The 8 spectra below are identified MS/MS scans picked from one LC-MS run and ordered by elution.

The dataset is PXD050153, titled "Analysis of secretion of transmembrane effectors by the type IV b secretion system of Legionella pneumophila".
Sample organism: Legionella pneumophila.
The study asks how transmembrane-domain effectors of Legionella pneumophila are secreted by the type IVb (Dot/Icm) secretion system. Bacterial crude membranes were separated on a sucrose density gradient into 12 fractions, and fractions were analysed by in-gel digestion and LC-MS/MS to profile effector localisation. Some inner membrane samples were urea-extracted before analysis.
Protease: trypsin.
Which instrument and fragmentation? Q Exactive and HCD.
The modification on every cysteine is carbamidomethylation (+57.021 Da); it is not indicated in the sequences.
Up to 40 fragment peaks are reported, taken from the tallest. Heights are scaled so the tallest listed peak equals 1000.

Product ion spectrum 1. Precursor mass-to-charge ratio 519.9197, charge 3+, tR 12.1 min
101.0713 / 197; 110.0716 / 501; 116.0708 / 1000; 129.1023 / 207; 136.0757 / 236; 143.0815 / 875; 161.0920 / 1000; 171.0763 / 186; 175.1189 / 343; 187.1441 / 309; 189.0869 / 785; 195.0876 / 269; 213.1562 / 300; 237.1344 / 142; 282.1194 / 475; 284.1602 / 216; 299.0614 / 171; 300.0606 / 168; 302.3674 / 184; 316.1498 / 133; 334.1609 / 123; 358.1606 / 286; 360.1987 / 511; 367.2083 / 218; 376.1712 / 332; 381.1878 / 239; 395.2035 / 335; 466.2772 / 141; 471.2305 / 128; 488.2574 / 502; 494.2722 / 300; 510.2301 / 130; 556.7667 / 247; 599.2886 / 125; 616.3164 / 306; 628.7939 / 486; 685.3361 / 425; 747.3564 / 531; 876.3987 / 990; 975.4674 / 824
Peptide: STLSGHVEMQQGQR, 0.99
Protein match: LPS-assembly protein LptD (lptD, Q5ZYR4) | Organism: Legionella pneumophila | Residues whose order the peaks leave open: S1-T2, S4-G5, G12-Q13
Fragment annotation: imm(Q) = 101.0713 | imm(H) = 110.0716 | a2 = 161.0920 | b2-18 = 171.0763 | y1 = 175.1189 | b2 = 189.0869 | int GH = 195.0876 | int HV = 237.1344 | int SGH = 282.1194 | b3-18 = 284.1602 | y3 = 360.1987 | int SGHV = 381.1878 | int LSGH = 395.2035 | y4-17 = 471.2305 | y4 = 488.2574 | y9^2 = 556.7667 | y5-17 = 599.2886 | y5 = 616.3164 | y11^2 = 628.7939 | y12^2 = 685.3361 | y6 = 747.3564 | y7 = 876.3987 | y8 = 975.4674

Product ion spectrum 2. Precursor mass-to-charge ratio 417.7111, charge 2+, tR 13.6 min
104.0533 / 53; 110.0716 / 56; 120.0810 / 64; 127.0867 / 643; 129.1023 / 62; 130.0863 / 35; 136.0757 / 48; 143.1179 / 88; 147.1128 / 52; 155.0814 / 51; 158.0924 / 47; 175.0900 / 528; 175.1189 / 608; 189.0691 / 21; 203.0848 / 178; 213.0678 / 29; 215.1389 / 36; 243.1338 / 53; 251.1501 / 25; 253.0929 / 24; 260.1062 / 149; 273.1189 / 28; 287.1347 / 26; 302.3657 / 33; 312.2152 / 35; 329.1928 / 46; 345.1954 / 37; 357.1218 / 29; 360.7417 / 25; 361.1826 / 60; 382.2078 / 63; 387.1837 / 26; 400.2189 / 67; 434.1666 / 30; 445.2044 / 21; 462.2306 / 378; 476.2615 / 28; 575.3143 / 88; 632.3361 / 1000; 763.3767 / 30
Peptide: AMGITADR, 0.99
Protein match: Acetyl-coenzyme A carboxylase carboxyl transferase subunit alpha (accA, Q5ZXE6) | Organism: Legionella pneumophila | Residues whose order the peaks leave open: A6-D7
Fragment annotation: imm(M) = 104.0533 | y1-17 = 158.0924 | a2 = 175.0900 | y1 = 175.1189 | int MG = 189.0691 | b2 = 203.0848 | int IT = 215.1389 | b3 = 260.1062 | y2-17 = 273.1189 | y3 = 361.1826 | y4-17 = 445.2044 | y4 = 462.2306 | y5 = 575.3143 | y6 = 632.3361 | y7 = 763.3767

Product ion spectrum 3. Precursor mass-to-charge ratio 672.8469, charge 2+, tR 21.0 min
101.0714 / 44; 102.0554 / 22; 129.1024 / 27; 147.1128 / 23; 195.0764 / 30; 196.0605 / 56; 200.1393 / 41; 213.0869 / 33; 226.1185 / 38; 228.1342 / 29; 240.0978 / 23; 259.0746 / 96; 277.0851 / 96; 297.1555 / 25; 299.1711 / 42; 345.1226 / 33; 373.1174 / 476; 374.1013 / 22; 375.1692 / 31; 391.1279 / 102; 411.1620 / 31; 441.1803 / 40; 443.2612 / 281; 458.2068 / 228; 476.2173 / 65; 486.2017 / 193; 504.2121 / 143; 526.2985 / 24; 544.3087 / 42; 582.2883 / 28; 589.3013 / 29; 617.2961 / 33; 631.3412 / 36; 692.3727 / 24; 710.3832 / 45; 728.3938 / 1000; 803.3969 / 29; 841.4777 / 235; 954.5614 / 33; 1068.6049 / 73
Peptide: EM[+15.9949]NLLPSTPQAK, 0.99
Protein match: 2Fe-2S iron-sulfur cluster binding domain-containing protein (JBK99_16090, A0AAN5Q3G8) | Organism: Legionella pneumophila | Residues whose order the peaks leave open: E1-M2, P9-A11
Fragment annotation: imm(Q) = 101.0714 | a1 = 102.0554 | y1-18 = 129.1024 | y1 = 147.1128 | y2-18 = 200.1393 | b2-64 = 213.0869 | int PQ = 226.1185 | int NL = 228.1342 | b2-18 = 259.0746 | b2 = 277.0851 | int PQA = 297.1555 | b3-18 = 373.1174 | b3-17 = 374.1013 | int M[+15.9949]NL = 375.1692 | b3 = 391.1279 | y4 = 443.2612 | a4 = 476.2173 | b4-18 = 486.2017 | b4 = 504.2121 | y5-18 = 526.2985 | y5 = 544.3087 | int PSTPQA = 582.2883 | a5 = 589.3013 | b5 = 617.2961 | y6 = 631.3412 | y7-18 = 710.3832 | y7 = 728.3938 | y8 = 841.4777 | y9 = 954.5614 | y10 = 1068.6049

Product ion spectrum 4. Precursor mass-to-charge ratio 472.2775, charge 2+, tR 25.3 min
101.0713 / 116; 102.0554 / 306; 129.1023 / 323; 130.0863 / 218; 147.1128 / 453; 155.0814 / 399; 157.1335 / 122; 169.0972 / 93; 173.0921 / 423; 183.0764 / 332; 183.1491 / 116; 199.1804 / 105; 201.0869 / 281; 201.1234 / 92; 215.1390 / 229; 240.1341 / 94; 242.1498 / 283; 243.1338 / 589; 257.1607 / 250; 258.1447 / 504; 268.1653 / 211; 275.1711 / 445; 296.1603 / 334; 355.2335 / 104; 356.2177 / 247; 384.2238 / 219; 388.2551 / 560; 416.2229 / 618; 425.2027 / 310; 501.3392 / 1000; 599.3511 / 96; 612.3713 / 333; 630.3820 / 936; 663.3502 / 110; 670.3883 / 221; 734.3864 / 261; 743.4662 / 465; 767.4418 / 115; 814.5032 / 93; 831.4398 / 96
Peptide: EALELLQK, 0.99
Protein match: Fimbrial biogenesis and twitching motility protein PilF (lpg1546, Q5ZV94) | Organism: Legionella pneumophila | Residues whose order the peaks leave open: none
Fragment annotation: imm(Q) = 101.0713 | a1 = 102.0554 | y1-18 = 129.1023 | y1-17 = 130.0863 | y1 = 147.1128 | a2 = 173.0921 | b2-18 = 183.0764 | b2 = 201.0869 | int LE-28 = 215.1390 | int LQ = 242.1498 | int LE = 243.1338 | y2-18 = 257.1607 | y2-17 = 258.1447 | y2 = 275.1711 | b3-18 = 296.1603 | int LLQ = 355.2335 | int LEL = 356.2177 | y3 = 388.2551 | b4-18 = 425.2027 | y4 = 501.3392 | y5-18 = 612.3713 | y5 = 630.3820 | y6 = 743.4662 | y7 = 814.5032

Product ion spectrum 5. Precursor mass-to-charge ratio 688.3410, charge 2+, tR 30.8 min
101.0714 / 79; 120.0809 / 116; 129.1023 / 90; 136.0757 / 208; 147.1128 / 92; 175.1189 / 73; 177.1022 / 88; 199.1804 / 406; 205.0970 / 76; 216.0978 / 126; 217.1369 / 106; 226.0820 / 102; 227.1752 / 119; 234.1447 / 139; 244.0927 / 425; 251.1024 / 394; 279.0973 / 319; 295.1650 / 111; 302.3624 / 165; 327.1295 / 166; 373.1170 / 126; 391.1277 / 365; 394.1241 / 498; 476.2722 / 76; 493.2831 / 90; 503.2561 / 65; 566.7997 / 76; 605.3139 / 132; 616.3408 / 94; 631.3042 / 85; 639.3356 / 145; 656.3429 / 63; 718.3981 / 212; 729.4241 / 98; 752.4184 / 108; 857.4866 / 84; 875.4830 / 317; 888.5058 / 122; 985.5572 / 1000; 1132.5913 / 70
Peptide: NEM[+15.9949]PGLLEEISK, 0.99
Residues whose order the peaks leave open: N1-E2, G5-L6, E9-I10
Fragment annotation: y1-18 = 129.1023 | y1 = 147.1128 | int LL-28 = 199.1804 | a2 = 216.0978 | b2-18 = 226.0820 | int LL = 227.1752 | y2 = 234.1447 | b2 = 244.0927 | b3-64 = 327.1295 | b3-18 = 373.1170 | b3 = 391.1277 | y4 = 476.2722 | y9^2 = 493.2831 | y10^2 = 566.7997 | y5 = 605.3139 | int PGLLEE = 639.3356 | precursor-64^2 = 656.3429 | y6 = 718.3981 | y8 = 888.5058 | y9 = 985.5572 | y10 = 1132.5913

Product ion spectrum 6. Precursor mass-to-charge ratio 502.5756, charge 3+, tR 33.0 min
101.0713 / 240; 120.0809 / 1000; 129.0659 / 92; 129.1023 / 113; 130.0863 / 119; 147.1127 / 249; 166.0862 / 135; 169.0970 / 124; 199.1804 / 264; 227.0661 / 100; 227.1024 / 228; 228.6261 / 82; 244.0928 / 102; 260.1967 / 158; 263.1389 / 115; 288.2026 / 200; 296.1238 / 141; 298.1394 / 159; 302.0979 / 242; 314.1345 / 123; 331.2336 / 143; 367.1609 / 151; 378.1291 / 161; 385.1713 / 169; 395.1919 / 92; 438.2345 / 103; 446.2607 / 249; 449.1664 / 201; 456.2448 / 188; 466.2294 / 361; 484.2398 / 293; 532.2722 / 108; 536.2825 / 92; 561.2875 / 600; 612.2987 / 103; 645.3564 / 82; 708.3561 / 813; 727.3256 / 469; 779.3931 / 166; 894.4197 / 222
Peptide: APESVQDAFDDAIK, 0.98
Protein match: Protein HflK (hflK, A0A378K252) | Organism: Legionella pneumophila | Residues whose order the peaks leave open: A1-P2
Fragment annotation: imm(Q) = 101.0713 | imm(F) = 120.0809 | y1-18 = 129.1023 | y1-17 = 130.0863 | y1 = 147.1127 | b2 = 169.0970 | int PE = 227.1024 | int QD = 244.0928 | y2 = 260.1967 | int PES-18 = 296.1238 | b3 = 298.1394 | int DDA = 302.0979 | int PES = 314.1345 | y3 = 331.2336 | b4-18 = 367.1609 | int FDD = 378.1291 | b4 = 385.1713 | y4 = 446.2607 | int DAFD = 449.1664 | a5 = 456.2448 | b5-18 = 466.2294 | b5 = 484.2398 | y5 = 561.2875 | b6 = 612.2987 | y6 = 708.3561 | b7 = 727.3256 | y7 = 779.3931 | y8 = 894.4197

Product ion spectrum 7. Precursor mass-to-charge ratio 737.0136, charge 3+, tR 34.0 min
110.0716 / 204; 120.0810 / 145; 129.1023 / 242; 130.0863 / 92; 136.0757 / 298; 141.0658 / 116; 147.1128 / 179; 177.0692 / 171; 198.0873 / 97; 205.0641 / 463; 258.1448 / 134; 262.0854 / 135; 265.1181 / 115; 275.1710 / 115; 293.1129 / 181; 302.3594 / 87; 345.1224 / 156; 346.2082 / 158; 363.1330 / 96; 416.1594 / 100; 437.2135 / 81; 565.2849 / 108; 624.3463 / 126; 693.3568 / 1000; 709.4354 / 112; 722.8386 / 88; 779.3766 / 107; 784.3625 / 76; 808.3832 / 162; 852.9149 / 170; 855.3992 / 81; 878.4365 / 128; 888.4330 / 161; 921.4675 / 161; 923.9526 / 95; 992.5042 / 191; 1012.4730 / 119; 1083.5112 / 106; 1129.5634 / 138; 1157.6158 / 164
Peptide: M[+15.9949]GGTAAFIDAEHALDPSYAQK, 0.99
Protein match: Protein RecA (recA, Q05358) | Organism: Legionella pneumophila | Residues whose order the peaks leave open: M1-G2, D9-E11, P16-Y18
Fragment annotation: imm(H) = 110.0716 | imm(F) = 120.0810 | y1-18 = 129.1023 | y1-17 = 130.0863 | imm(Y) = 136.0757 | b2-64 = 141.0658 | y1 = 147.1128 | a2 = 177.0692 | b3-64 = 198.0873 | b2 = 205.0641 | y2-17 = 258.1448 | b3 = 262.0854 | y2 = 275.1710 | b4-18 = 345.1224 | y3 = 346.2082 | b4 = 363.1330 | b5-18 = 416.1594 | int HALD = 437.2135 | y10^2 = 565.2849 | y6 = 693.3568 | y13^2 = 722.8386 | y14^2 = 779.3766 | y7 = 808.3832 | y15^2 = 852.9149 | y16^2 = 888.4330 | y8 = 921.4675 | y17^2 = 923.9526 | y9 = 992.5042 | y10 = 1129.5634

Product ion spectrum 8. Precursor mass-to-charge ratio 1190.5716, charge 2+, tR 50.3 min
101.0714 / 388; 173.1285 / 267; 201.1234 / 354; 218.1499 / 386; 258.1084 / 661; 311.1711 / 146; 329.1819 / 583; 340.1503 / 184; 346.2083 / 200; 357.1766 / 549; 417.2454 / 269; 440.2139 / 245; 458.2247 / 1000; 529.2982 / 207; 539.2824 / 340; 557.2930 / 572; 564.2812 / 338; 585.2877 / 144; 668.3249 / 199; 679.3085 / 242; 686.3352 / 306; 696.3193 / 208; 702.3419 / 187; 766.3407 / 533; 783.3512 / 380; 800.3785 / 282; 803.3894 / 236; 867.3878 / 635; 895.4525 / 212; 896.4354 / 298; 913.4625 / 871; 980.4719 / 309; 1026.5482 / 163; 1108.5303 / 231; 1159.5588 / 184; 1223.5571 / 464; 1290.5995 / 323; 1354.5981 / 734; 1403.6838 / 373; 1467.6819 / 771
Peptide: SLQEVENIIMDQLTSDM[+15.9949]AQAK, 0.99
Protein match: Periplasmic chaperone PpiD (JBJ86_07665, A0AAN5PJ34) | Organism: Legionella pneumophila | Residues whose order the peaks leave open: S1-L2, A20-K21
Fragment annotation: imm(Q) = 101.0714 | a2 = 173.1285 | b2 = 201.1234 | y2 = 218.1499 | int QE = 258.1084 | b3-18 = 311.1711 | b3 = 329.1819 | y3 = 346.2083 | int QEV = 357.1766 | y4 = 417.2454 | b4-18 = 440.2139 | b4 = 458.2247 | a5 = 529.2982 | b5-18 = 539.2824 | b5 = 557.2930 | y5 = 564.2812 | b6-18 = 668.3249 | y6 = 679.3085 | b6 = 686.3352 | y7-64 = 702.3419 | y7 = 766.3407 | b7-17 = 783.3512 | b7 = 800.3785 | y8-64 = 803.3894 | y8 = 867.3878 | b8-18 = 895.4525 | b8-17 = 896.4354 | b8 = 913.4625 | y9 = 980.4719 | b9 = 1026.5482 | y10 = 1108.5303 | y11-64 = 1159.5588 | y11 = 1223.5571 | y12-64 = 1290.5995 | y12 = 1354.5981 | y13-64 = 1403.6838 | y13 = 1467.6819